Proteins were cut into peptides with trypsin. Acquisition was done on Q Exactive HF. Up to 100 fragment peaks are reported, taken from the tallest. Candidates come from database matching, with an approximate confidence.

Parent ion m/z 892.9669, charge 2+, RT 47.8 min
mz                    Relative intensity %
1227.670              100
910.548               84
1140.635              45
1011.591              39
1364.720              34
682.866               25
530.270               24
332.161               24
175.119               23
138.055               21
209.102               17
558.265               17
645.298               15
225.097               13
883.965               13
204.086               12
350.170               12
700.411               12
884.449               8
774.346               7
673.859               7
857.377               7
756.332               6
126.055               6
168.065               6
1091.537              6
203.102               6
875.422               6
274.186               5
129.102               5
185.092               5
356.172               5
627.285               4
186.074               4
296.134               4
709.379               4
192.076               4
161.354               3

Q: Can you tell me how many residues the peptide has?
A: The peptide is 16 residues long.

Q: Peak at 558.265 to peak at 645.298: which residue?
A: With a residue mass of 87.032, serine (S) matches the gap of 87.033.

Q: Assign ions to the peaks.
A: y1 +R (175.119), y2 +V (274.186), y6 (700.411), y8 +PI (910.548), y9 +T (1011.591), y10 +E (1140.635), y11 +S (1227.670), y12 +H (1364.720), y12++ (682.866), b2 +TT (203.102), b3 +F (350.170), b5 +AH (558.265), b6 +S (645.298), b7 +E (774.346), y12-H2O++ (673.859), y13-H2O++ (709.379), b2-H2O (185.092), b3-H2O (332.161), b6-H2O (627.285), b7-H2O (756.332), b8-H2O (857.377), a5 (530.270), precursor-H2O++ (883.965), precursor-NH3++ (884.449), int(AH) (209.102), int(HS) (225.097), int(AHS) (296.134), int(FAH) (356.172)

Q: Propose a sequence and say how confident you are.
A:
* TTFAHSETPIGQQLVR 0.99

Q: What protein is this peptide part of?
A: Fibrinogen C-terminal domain-containing protein (DPMN_084409, A0A9D3YBR1), residues 48 to 63.